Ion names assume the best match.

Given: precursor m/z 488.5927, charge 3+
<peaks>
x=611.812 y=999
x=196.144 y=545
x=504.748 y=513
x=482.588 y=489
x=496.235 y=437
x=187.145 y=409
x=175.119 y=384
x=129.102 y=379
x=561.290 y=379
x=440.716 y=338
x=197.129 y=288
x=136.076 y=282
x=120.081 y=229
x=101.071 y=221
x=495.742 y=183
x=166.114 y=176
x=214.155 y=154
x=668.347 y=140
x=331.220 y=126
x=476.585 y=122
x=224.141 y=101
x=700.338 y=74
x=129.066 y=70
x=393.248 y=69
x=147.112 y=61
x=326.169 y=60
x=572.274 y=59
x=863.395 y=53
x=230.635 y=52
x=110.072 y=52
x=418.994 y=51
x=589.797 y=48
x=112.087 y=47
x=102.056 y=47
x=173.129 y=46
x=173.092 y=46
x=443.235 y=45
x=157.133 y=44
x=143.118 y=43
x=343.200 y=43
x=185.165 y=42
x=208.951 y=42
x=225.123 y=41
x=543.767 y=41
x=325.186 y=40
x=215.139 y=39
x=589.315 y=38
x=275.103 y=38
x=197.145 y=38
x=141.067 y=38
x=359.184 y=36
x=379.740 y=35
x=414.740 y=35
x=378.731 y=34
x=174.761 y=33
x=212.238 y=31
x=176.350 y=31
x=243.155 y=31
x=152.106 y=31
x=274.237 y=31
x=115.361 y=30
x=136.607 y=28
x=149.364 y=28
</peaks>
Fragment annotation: y1 +R = 175.119, y2 +R = 331.220, y2²⁺ = 166.114, y3²⁺ +E = 230.635, y5²⁺ +QE = 359.184, y6²⁺ +Y = 440.716, y7²⁺ +Q = 504.748, y8²⁺ +I = 561.290, y9²⁺ +T = 611.812, y10²⁺ +L = 668.347, b3 +QLT = 343.200, y3-NH3 = 443.235, y4-NH3 = 572.274, y5-NH3 = 700.338, y6-NH3 = 863.395, y7-H2O²⁺ = 495.742, y7-NH3²⁺ = 496.235, b2-H2O = 224.141, b2-NH3 = 225.123, b3-H2O = 325.186, b3-NH3 = 326.169, a1 = 101.071, a2 = 214.155, p-H2O³⁺ = 482.588, internal LT-CO = 187.145, internal LT-H2O = 197.129, internal LT = 215.139, imm. E = 102.056, imm. R-NH3 = 112.087, imm. Y = 136.076
Possible peptides:
  QLTIQYQEERR (almost certain)
Mods: none
Elemental formula: C62H102N20O21
Precursor error: +2.3 ppm
Bond coverage: 9 of 10
Source protein: Tyrosine-protein phosphatase non-receptor type 7 (PTPN7, P35236)
Species: Homo sapiens
Order not shown by the fragments: Q7-E8

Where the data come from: Organism(s): Homo sapiens. Conditions of this sample: material: peripheral blood mononuclear cells; treatment: inflammatory stimulation plus dexamethasone; extract: cytoplasmic proteins. Cleaved with trypsin. The fragments were produced by HCD.